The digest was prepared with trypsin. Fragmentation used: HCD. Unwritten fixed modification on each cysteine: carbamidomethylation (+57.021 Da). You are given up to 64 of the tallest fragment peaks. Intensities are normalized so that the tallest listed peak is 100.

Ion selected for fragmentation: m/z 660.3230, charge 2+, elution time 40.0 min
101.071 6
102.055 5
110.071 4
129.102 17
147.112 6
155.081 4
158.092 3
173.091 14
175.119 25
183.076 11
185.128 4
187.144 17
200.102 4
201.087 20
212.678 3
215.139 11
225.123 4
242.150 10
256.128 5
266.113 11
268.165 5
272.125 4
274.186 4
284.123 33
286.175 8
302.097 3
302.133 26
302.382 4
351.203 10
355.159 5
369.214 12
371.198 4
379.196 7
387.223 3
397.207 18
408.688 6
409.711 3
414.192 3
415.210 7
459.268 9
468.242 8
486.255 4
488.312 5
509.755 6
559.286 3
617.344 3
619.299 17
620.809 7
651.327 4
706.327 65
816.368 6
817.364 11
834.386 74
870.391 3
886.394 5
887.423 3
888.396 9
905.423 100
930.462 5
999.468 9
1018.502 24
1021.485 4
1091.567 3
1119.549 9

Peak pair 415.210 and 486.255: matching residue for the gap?
A residue mass of 71.037, that of alanine (A), matches the observed gap of 71.045.

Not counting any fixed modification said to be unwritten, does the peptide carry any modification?
Nope.

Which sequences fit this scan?
EATLAQSCANVR (confidence 0.99)

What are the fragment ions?
y1 (175.119) | y2 (274.186) | y4 (459.268) | y5 (619.299) | y6 (706.327) | y7 (834.386) | y8 (905.423) | y9 (1018.502) | y9++ (509.755) | y10 (1119.549) | b2 (201.087) | b3 (302.133) | b4 (415.210) | b5 (486.255) | y1-NH3 (158.092) | y3-NH3 (371.198) | y7-H2O (816.368) | y7-NH3 (817.364) | y7-H2O++ (408.688) | y8-H2O (887.423) | y8-NH3 (888.396) | b2-H2O (183.076) | b3-H2O (284.123) | b4-H2O (397.207) | b5-H2O (468.242) | a1 (102.055) | a2 (173.091) | a4 (387.223) | internal LA (185.128) | internal TL-CO (187.144) | internal AQ (200.102) | internal TL (215.139) | internal ATL-H2O (268.165) | internal ATL (286.175) | imm(Q) (101.071)

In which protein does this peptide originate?
Voltage-gated delayed rectifier potassium channel KCNH1 (Kcnh1, Q60603, Mus musculus), residues 651 to 662 (other genes whose proteins hold it: 1).

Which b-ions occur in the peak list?
b2, b3, b4 and b5.

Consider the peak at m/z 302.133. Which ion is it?
At m/z 302.133 the ion is b3, which denotes the first 3 residues (EAT), charge 1+.

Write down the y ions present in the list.
y1, y2, y4, y5, y6, y7, y8, y9 and y10.